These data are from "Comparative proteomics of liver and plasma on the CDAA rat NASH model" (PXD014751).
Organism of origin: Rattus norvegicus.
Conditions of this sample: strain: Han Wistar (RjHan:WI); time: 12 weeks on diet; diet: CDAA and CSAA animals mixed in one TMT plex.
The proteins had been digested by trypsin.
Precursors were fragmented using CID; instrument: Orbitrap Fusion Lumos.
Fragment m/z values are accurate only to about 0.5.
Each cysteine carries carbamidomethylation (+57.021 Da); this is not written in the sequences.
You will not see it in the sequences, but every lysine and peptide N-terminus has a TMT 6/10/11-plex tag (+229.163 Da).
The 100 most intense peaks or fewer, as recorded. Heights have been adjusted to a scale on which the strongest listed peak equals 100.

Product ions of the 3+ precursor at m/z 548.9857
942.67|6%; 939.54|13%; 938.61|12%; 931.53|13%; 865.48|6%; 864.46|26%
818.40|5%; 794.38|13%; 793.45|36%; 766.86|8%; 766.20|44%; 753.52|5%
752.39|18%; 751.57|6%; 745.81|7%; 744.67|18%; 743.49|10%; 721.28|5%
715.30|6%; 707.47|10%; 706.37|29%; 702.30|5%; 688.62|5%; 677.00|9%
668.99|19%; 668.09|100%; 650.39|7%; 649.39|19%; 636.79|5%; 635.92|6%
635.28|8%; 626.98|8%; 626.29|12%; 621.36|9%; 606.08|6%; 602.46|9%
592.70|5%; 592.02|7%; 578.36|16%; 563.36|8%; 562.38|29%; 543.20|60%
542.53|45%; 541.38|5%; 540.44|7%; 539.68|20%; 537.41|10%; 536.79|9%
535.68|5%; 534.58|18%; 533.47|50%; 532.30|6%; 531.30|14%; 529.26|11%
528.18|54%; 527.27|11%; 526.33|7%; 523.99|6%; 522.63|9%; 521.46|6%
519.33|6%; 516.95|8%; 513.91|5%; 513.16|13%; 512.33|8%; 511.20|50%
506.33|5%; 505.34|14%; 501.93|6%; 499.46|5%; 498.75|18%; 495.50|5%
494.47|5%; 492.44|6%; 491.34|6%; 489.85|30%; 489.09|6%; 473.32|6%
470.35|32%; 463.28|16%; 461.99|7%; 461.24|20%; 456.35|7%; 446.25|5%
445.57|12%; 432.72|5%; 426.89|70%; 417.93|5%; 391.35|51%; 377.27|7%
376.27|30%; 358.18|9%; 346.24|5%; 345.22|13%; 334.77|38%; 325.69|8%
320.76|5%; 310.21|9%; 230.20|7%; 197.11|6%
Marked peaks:
376.27 y1 +K
562.38 y2 +W
649.39 y3 +S
706.37 y4 +G
793.45 y5 +S
864.46 y6 +A
432.72 y6++
531.30 b3 +SIT
334.77 b4++ +H
391.35 b5++ +L
426.89 b6++ +A
939.54 b7 +S
470.35 b7++
498.75 b8++ +G
542.53 b9++ +S
461.24 b7-H2O++
533.47 b9-H2O++
626.29 b10-H2O++
543.20 p-H2O+++
377.27 y1 isotope
532.30 b3 isotope
563.36 y2 isotope
707.47 y4 isotope
794.38 y5 isotope
865.48 y6 isotope
What it could be:
- SITHLASGSWK, 0.99
Monoisotopic mass: 1643.9401 Da
Matched intensity: 43%
Cleavages seen: 8 of 10
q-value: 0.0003
Order taken from the database: S1-T3